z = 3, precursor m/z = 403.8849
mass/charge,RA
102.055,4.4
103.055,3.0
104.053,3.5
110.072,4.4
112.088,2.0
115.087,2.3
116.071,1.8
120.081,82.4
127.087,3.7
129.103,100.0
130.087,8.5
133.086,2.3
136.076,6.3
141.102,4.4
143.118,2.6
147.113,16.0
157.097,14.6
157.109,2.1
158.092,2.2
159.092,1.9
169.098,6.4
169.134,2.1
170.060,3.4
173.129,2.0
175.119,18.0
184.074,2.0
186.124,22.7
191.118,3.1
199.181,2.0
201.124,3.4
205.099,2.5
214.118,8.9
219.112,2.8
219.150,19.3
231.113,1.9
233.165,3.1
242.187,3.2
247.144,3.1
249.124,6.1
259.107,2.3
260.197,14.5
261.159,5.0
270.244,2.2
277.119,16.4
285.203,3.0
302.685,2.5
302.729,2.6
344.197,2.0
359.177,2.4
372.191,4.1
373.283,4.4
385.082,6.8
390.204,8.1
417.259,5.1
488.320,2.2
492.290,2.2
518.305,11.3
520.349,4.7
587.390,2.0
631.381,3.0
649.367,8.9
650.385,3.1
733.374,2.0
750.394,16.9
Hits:
* FVNVTMTGGKR (0.99)
Precursor mass error: -0.6 ppm
Bond coverage: 5 of 10
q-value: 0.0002
Source protein: 40S ribosomal protein S30 (NCU09089, V5INR8)
Organism: Neurospora crassa
Precursor neutral mass: 1208.633 Da
What each peak is:
104.053 → imm. M
112.088 → imm. R-NH3
120.081 → imm. F
157.109 → y1-H2O
158.092 → y1-NH3
175.119 → y1
219.150 → a2
247.144 → b2
285.203 → y2-H2O
417.259 → y4
518.305 → y5
733.374 → y7-NH3
750.394 → y7

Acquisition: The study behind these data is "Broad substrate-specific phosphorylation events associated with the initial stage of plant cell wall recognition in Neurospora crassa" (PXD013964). The analysed material came from Neurospora crassa. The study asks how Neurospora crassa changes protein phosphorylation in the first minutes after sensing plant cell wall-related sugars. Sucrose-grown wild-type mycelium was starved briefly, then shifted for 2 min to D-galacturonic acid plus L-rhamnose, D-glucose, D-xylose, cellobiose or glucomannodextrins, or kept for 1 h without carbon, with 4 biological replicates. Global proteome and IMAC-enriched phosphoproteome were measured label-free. Sample details: strain: FGSC 2489; genotype: wild type; medium: Vogel's salts, pre-grown on 2% sucrose; treatment: D-xylose; dose: 2 mM; time: 2 minute; extract: IMAC phosphopeptide enrichment. Proteolysis was carried out with trypsin. The instrument in this experiment was Q Exactive.